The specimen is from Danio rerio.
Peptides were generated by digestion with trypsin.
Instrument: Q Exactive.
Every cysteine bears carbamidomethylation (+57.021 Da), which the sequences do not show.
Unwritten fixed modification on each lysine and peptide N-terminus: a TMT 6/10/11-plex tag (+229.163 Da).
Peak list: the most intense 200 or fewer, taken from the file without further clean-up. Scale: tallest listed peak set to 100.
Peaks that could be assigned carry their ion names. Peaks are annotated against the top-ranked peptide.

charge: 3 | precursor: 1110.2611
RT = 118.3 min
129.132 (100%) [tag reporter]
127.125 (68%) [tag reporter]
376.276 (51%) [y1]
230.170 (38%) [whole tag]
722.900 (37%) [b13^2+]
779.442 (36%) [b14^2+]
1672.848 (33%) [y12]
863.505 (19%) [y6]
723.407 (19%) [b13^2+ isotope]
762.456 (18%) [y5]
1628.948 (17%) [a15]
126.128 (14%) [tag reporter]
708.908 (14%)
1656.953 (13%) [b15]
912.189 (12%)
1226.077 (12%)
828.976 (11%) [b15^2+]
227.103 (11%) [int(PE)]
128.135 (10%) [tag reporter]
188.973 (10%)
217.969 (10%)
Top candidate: LGPSGRPPPGPAMLVPEFCYLTGLTDK 60%